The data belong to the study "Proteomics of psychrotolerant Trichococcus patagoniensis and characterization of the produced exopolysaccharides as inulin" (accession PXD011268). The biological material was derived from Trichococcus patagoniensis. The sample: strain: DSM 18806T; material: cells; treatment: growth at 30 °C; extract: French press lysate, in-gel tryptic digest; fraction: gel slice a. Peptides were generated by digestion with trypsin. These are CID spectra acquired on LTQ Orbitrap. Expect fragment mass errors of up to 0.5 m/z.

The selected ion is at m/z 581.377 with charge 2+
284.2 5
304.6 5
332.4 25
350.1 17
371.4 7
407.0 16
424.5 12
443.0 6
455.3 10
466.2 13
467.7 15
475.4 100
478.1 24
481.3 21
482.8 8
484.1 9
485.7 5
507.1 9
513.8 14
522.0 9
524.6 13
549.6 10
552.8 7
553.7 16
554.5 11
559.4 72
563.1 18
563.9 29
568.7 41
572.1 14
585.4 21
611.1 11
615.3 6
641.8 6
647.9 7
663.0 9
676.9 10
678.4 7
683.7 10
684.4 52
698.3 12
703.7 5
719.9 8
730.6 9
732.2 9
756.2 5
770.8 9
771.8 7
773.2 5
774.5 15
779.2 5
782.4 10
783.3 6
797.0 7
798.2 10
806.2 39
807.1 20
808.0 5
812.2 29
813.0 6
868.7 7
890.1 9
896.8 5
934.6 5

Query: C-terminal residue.
The residue is arginine (R).

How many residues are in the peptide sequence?
10 residues long.

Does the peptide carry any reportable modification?
Negative.

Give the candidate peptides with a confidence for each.
1) IVHKVTIVPR - confident

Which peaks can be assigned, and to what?
| m/z | ion |
|---|---|
| 350.1 | b3 |
| 371.4 | y3 |
| 407.0 | y7 2+ |
| 466.2 | y4-H2O or y8-H2O 2+ |
| 475.4 | y8 2+ |
| 478.1 | b4 |
| 484.1 | y4 |
| 559.4 | b5-H2O |
| 585.4 | y5 |
| 678.4 | b6 |
| 684.4 | y6 |
| 774.5 | b7-NH3 |

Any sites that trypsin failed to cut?
After K4; 1 in total.